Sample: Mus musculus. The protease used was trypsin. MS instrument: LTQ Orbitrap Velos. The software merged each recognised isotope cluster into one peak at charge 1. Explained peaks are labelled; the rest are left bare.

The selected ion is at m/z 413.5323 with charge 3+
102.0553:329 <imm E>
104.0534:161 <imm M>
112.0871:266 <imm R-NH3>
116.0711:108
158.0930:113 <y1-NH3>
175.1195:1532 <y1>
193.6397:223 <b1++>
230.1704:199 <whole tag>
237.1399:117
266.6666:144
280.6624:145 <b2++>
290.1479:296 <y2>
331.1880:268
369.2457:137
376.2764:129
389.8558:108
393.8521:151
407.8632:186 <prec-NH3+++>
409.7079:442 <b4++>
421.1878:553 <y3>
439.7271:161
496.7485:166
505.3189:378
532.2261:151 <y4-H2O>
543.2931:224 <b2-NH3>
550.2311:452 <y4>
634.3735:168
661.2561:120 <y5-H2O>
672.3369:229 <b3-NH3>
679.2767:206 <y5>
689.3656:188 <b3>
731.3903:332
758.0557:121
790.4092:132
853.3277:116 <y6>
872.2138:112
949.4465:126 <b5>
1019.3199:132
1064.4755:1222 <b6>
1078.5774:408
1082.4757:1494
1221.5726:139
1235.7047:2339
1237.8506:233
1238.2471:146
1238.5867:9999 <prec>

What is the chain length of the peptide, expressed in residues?
The peptide has 7 residues.

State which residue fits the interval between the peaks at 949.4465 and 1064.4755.
Gap 115.0290: aspartate (D), residue mass 115.0269.

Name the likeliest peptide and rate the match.
1) [TMT6plex]-RC[Propionamide]EEMDR: 0.99

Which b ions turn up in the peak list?
b1, b2, b3, b4, b5 and b6.